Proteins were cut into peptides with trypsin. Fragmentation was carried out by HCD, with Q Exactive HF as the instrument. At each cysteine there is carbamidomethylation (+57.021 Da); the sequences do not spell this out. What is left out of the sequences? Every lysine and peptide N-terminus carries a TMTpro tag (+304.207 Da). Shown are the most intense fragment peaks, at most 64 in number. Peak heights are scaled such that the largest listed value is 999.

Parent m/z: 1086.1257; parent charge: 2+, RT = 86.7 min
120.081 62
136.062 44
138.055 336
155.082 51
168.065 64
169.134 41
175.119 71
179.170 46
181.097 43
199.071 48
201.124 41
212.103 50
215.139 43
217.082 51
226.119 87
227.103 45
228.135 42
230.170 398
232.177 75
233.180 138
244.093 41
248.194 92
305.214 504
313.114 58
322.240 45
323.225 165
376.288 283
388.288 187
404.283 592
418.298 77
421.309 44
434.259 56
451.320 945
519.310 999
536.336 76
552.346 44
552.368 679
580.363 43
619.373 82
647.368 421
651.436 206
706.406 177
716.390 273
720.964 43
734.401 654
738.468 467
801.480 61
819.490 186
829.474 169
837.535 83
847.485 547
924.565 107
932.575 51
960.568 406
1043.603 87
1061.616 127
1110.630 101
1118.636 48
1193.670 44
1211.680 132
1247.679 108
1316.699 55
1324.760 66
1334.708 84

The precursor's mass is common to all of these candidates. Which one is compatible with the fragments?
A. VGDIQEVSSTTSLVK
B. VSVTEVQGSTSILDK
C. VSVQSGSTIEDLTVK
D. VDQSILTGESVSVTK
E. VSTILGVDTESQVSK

The answer is D. b and y ions with a match: 2 for A, 2 for B, 3 for C, 19 for D and 2 for E.

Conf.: 99%
Peak annotations: ES-H2O internal 199.07 | SI internal 201.12 | LT internal 215.14 | ES internal 217.08 | DQ internal 244.09 | cleaved tag 305.21 | a1 376.29 | b1 404.28 | y1 451.32 | b2 519.31 | y2 552.37 | a3 619.37 | b3 647.37 | y3 651.44 | a4 706.41 | b4-H2O 716.39 | b4 734.40 | y4 738.47 | a5 819.49 | b5-H2O 829.47 | y5 837.54 | b5 847.49 | y6 924.57 | a6 932.58 | b6 960.57 | b7-H2O 1043.60 | b7 1061.62 | y8 1110.63 | b8 1118.64 | y9-H2O 1193.67 | y9 1211.68 | b9 1247.68 | b10-H2O 1316.70 | y10 1324.76 | b10 1334.71